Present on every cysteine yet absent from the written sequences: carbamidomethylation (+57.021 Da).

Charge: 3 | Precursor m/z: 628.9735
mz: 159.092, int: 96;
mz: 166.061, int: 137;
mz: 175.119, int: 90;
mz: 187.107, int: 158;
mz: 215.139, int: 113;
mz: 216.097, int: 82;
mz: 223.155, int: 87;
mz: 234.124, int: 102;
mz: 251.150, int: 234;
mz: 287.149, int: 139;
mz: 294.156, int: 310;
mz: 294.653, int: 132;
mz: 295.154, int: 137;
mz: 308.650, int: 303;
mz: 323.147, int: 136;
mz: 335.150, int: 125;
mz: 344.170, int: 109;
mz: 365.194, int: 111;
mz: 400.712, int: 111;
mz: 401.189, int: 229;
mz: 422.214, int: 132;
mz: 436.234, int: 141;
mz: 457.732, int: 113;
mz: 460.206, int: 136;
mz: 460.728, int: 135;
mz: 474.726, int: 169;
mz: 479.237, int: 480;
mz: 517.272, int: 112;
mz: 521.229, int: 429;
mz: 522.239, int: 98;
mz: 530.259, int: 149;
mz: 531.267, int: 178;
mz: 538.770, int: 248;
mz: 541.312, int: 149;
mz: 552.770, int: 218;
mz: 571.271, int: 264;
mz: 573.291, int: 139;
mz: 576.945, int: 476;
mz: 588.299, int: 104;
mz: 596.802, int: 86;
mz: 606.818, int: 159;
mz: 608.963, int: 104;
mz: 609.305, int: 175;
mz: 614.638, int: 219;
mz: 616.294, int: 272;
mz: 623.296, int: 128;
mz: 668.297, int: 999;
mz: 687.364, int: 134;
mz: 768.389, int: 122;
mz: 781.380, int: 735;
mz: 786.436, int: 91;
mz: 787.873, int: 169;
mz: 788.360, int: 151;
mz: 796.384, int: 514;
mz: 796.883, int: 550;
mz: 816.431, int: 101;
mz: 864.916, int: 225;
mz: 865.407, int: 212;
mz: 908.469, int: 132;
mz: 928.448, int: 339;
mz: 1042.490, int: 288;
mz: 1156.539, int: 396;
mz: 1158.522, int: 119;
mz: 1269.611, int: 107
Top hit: [+43.0058]-IHGGAHLNNFLFWCR
Confidence: 0.99
Modified residues: carbamylation on the N-terminus | Elemental formula: C86H121N27O20S | Calculated mass: 1883.9002 Da | Error: -0.8 ppm | Bond coverage: 12 of 14 | Taxon: Homo sapiens | Stretches of unproven order: G3-A5
Identified fragments: {"175.119": "y1", "335.150": "y2", "521.229": "y3", "668.297": "y4", "781.380": "y5", "928.448": "y6", "1042.490": "y7", "1156.539": "y8", "1269.611": "y9", "796.384": "y13(2+)", "864.916": "y14(2+)", "576.945": "y14(3+)", "294.156": "b2", "479.237": "b5", "616.294": "b6", "308.650": "b6(2+)", "365.194": "b7(2+)", "422.214": "b8(2+)", "552.770": "b10(2+)", "609.305": "b11(2+)", "787.873": "y13-17(2+)", "588.299": "a6", "623.296": "p-17(3+)", "223.155": "internal-HL-28", "251.150": "internal-HL", "323.147": "internal-HGGA", "159.092": "Imm-W", "796.883": "y13(2+) 13C"}

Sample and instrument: Taxonomy: Homo sapiens. Digest: trypsin. MS/MS fragmentation: HCD.